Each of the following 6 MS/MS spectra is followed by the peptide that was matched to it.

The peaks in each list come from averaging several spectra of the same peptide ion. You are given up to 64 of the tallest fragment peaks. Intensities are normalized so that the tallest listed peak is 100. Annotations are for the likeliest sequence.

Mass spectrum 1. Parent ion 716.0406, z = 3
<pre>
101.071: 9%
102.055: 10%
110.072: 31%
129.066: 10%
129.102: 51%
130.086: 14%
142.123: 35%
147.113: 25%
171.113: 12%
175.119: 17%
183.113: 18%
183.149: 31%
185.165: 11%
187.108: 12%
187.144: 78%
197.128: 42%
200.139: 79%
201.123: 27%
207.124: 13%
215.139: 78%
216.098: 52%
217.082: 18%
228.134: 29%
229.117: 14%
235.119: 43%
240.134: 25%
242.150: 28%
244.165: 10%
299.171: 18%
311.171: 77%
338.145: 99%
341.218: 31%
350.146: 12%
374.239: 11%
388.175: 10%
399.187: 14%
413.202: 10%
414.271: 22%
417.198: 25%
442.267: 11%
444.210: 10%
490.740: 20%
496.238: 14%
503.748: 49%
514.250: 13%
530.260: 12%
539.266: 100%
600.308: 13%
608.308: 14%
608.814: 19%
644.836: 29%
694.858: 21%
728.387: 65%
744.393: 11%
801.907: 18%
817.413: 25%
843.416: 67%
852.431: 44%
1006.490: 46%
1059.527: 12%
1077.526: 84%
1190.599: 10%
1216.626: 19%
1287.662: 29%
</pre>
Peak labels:
y1 +K 147.11
y2 +P 244.17
y3 +P 341.22
y3^2+ 171.11
y11^2+ 644.84
b2 +IT 215.14
b4 +NI 442.27
y1-18 129.10
y1-17 130.09
b2-18 197.13
b3-18 311.17
a2 187.14
a4 414.27
int DVTP 413.20
int TDVT 417.20
int NITD 444.21
immonium H 110.07
Interpretation: ITNITDVTPIPHNG[Oxidation]C[Carbamidomethyl]RPPK, 90%
Mods: oxidation on G14 and carbamidomethylation on C15; Backbone bonds with an ion: 6 of 18

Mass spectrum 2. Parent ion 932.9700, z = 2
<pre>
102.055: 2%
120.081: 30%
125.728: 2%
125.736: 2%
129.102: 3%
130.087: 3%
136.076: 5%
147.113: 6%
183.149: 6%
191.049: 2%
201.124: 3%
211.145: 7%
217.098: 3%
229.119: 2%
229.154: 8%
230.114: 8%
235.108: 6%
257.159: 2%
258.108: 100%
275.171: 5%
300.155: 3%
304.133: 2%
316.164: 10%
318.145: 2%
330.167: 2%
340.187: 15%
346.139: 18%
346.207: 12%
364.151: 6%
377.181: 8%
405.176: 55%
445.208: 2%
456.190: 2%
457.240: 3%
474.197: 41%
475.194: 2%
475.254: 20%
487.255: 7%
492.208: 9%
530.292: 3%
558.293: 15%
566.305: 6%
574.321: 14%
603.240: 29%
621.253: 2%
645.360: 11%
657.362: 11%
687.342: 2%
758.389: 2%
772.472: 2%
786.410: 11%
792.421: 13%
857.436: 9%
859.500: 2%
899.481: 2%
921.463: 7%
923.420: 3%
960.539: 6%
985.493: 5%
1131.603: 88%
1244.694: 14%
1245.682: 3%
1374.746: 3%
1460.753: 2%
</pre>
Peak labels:
y1 +K 147.11
y2 +Q 275.17
y3 +A 346.21
y4 +E 475.25
y5 +V 574.32
y6 +A 645.36
y7 +F 792.42
y8 +E 921.46
y10 +PL 1131.60
y10^2+ 566.31
y11 +L 1244.69
y13 +SE 1460.75
b2 +[Carbamyl]-DV 258.11
b3 +F 405.18
b4 +S 492.21
b5 +E 621.25
y1-18 129.10
y1-17 130.09
y2-18 257.16
y4-18 457.24
b4-18 474.20
b5-18 603.24
a2 230.11
a3 377.18
int LP-28 183.15
int VE-28 201.12
int LP 211.15
int FS-18 217.10
int VE 229.12
int FS 235.11
int AVE 300.16
int SEL 330.17
int ELP 340.19
int FSE-18 346.14
int FSE 364.15
int PLEF 487.26
int PLEFA 558.29
int PLEFAV 657.36
immonium E 102.06
immonium F 120.08
b4-18 13C 475.19
y11 13C 1245.68
Interpretation: [Carbamyl]-DVFSELPLEFAVEAQK, 99%
Mods: carbamylation on the N-terminus; Backbone bonds with an ion: 13 of 15

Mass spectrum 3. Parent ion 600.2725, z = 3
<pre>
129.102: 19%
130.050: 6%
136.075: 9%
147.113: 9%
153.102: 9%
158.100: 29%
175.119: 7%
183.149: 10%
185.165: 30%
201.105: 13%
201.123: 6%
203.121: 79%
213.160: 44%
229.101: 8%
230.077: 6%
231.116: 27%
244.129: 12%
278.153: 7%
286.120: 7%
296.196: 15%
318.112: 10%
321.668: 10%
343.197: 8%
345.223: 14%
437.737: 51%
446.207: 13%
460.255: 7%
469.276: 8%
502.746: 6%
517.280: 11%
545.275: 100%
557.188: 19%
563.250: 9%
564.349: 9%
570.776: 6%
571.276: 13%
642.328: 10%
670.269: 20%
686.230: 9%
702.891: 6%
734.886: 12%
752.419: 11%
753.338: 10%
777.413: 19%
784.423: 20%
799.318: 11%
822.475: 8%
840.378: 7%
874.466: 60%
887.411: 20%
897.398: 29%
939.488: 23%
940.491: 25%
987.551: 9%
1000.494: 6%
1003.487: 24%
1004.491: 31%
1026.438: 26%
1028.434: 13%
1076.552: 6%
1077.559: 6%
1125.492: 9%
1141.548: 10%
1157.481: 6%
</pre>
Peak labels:
y1 +K 147.11
y2 +M 278.15
y3 +C[Glutathione] 686.23
y4 +L 799.32
y7 +GGL 1026.44
y8 +M 1157.48
b2 +KD 244.13
b4 +AM 446.21
b5 +V 545.28
b6 +P 642.33
b6^2+ 321.67
b9 +MGG 887.41
b10 +L 1000.49
y1-18 129.10
a5 517.28
int PMG 286.12
int DAM 318.11
Interpretation: KDAMVPMGGLLC[Glutathione]MK, 99%
Mods: glutathionylation on C12; Backbone bonds with an ion: 10 of 13

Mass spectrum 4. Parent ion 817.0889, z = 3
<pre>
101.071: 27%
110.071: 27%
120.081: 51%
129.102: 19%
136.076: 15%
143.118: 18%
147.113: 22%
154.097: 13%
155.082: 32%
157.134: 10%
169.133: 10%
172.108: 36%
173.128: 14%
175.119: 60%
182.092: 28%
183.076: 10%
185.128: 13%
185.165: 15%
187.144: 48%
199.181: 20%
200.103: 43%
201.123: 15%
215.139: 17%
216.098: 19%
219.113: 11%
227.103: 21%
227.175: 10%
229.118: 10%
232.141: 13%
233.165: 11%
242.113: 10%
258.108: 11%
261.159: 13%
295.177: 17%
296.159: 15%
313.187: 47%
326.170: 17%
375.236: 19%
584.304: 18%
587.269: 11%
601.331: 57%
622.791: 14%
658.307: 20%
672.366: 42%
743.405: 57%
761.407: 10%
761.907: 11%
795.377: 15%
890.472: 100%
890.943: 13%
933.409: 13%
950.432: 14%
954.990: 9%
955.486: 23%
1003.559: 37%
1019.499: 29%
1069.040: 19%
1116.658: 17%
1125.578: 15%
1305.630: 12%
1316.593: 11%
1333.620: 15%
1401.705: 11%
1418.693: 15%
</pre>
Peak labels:
y1 +R 175.12
y3 +VT 375.24
y5 +PE 601.33
y6 +A 672.37
y7 +A 743.41
y8 +F 890.47
y9 +I 1003.56
y19^2+ 1019.50
y20^2+ +V 1069.04
y21^2+ +L 1125.58
b2 +QA 200.10
b3 +L 313.19
b8 950.43
b13 1333.62
y5-17 584.30
b2-18 182.09
b2-17 183.08
b3-18 295.18
b3-17 296.16
b8-17 933.41
b13-17 1316.59
a1 101.07
a2 172.11
a13 1305.63
int PG 155.08
int AL-28 157.13
int VT-28 173.13
int AL 185.13
int LI-28 199.18
int VT 201.12
int GSA 216.10
int FA 219.11
int PE 227.10
int LI 227.18
int EV 229.12
int IF-28 233.17
int PGS 242.11
int IF 261.16
int PEV 326.17
immonium F 120.08
Interpretation: QALVEQMQPGSAALIFAAPEVTR with a sodium ion in place of a proton (+21.982 Da); the site is not settled, 99%

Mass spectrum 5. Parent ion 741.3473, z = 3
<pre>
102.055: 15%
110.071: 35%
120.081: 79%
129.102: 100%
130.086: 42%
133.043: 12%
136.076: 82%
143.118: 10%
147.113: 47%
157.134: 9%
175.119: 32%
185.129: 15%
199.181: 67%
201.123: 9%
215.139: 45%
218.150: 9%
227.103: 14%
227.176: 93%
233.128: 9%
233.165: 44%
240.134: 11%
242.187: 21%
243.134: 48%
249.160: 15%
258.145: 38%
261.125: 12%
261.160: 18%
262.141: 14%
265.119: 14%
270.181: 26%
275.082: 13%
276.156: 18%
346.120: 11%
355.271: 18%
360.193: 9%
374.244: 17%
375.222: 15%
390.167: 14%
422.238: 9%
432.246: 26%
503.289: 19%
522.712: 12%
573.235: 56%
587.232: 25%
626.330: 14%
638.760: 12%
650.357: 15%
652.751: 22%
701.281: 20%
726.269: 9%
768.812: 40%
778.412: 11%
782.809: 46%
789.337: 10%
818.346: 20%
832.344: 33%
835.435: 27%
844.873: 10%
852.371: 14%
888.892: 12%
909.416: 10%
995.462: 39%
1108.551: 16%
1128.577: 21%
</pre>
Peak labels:
y1 +K 147.11
y2 +E 276.16
y3 +V 375.22
y15^2+ 852.37
b2 +IE 243.13
y1-18 129.10
y1-17 130.09
y2-18 258.15
a2 215.14
int GGC[Carbamidomethyl] 275.08
int PYV 360.19
immonium E 102.06
immonium C(cam) 133.04
immonium Y 136.08
Interpretation: IEYLGGC[Carbamidomethyl]VNEMPYVLAVEK, carrying a potassium ion in place of a proton (+37.956 Da) at an undetermined site, 90%

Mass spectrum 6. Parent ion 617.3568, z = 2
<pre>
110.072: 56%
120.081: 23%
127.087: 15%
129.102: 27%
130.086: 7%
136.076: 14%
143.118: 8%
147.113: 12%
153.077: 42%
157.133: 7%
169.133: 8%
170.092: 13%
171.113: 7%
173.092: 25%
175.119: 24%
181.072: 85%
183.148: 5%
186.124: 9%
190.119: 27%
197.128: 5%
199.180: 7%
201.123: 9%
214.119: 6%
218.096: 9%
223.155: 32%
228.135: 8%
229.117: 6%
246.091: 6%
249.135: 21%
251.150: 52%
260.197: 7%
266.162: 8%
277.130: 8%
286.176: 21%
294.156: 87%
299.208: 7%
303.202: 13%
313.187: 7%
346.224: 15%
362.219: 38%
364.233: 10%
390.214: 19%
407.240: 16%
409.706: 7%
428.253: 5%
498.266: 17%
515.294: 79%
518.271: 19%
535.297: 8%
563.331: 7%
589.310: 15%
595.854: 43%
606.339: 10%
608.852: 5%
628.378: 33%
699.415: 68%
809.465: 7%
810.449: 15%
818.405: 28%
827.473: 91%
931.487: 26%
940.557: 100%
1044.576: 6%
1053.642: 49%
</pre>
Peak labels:
y1 +R 175.12
y5 515.29
y6 +L 628.38
y7 +A 699.42
y8 +Q 827.47
y9 +L 940.56
y10 +L 1053.64
b1 +[Carbamyl]-H 181.07
b2 +L 294.16
b3 +L 407.24
b4 +Q 535.30
b5 +A 606.34
y5-17 498.27
y8-18 809.47
y8-17 810.45
b4-17 518.27
b5-17 589.31
a1 153.08
a2 266.16
int LQA 313.19
immonium H 110.07
Interpretation: [Carbamyl]-HLLQALPGSVR, 99%
Mods: carbamylation on the N-terminus; Backbone bonds with an ion: 7 of 10

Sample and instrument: Source species: Escherichia coli. Precursors were fragmented using HCD.